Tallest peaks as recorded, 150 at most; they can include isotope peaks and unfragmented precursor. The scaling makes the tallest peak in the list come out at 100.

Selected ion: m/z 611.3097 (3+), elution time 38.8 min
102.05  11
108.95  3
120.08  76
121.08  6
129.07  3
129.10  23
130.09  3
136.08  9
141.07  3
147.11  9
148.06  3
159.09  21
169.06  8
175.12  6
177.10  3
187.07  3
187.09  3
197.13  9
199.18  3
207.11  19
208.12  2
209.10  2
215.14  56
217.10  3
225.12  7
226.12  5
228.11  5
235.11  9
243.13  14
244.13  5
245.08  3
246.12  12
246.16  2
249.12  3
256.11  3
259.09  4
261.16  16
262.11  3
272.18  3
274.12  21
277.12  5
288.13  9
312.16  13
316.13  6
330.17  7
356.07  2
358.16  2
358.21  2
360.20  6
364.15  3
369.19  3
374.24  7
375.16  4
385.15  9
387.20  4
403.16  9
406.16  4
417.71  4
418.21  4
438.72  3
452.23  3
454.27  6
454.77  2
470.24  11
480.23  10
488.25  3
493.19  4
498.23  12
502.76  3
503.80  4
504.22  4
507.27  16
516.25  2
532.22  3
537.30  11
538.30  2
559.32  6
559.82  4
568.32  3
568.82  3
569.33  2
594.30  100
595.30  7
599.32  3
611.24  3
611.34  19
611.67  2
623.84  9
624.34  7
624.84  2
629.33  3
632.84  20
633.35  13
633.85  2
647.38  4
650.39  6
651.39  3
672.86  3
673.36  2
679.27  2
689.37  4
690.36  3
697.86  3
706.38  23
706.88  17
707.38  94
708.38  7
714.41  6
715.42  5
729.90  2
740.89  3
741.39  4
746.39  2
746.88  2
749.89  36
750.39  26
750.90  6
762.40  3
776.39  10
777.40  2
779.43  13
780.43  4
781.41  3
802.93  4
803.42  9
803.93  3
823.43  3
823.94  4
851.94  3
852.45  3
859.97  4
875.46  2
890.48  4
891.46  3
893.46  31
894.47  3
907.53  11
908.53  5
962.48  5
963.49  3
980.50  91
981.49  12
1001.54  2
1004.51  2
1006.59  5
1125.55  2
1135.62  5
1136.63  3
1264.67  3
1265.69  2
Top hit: EGFSFEEVKELYLNK
Confidence: very strong
Other contenders: n/a
PTMs: none
Calculated monoisotopic mass: 1830.9040 Da
Mass error: +1.8 ppm
Share of listed intensity explained: 36%
Cleavages seen: 14 of 14
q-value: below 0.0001
Source protein: Glu/Leu/Phe/Val dehydrogenase (Celly_2037, F0RDU8)
Position in protein: 246-260
Fragment matches:
y1+	147.11
y2+	261.16
y3+	374.24
y4+	537.30
y5+	650.39
y6+	779.43
y7+	907.53
y7++	454.27
y8+	1006.59
y8++	503.80
y9++	568.32
y10+	1264.67
y10++	632.84
y11++	706.38
y12++	749.89
y13++	823.43
y14++	851.94
b2+	187.07
y1-H2O+	129.10
y1-NH3+	130.09
y2-NH3+	244.13
y6-NH3+	762.40
y9-H2O++	559.32
y10-H2O++	623.84
y11-NH3++	697.86
y12-H2O++	740.89
b2-H2O+	169.06
b3-H2O+	316.13
b4-H2O+	403.16
b6-H2O+	679.27
a1+	102.05
int EEV	358.16
int SFE	364.15
int FEE	406.16
int SFEE	493.19
imm F	120.08
imm Y	136.08
imm F 13C	121.08
y7++ 13C	454.77
y4+ 13C	538.30
y9-H2O++ 13C	559.82
y9++ 13C	568.82
y9++ 13C2	569.33
y10-H2O++ 13C	624.34
y10-H2O++ 13C2	624.84
y10++ 13C	633.35
y10++ 13C2	633.85
y5+ 13C	651.39
y11++ 13C	706.88
y12-H2O++ 13C	741.39
y12++ 13C	750.39
y12++ 13C2	750.90
y6+ 13C	780.43
y13++ 13C	823.94
y14++ 13C	852.45
Likely interfering peptide: EISWLSFNAR (2+), giving y1+ 175.12, b2+ 243.13, y2+ 246.16, b3+ 330.17, y3+ 360.20, y4+ 507.27, b4+ 516.25, y5+ 594.30, b5+ 629.33, y6+ 707.38, y7+ 893.46, y8+ 980.50

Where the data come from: Species listed for the study: Cellulophaga lytica and Pseudosulfitobacter pseudonitzschiae. Recorded for this sample: material: cells from agar colonies; medium: RMAR agar (1.2% agar). The digesting enzyme was trypsin. MS/MS on Orbitrap Exploris 480, fragmentation by HCD.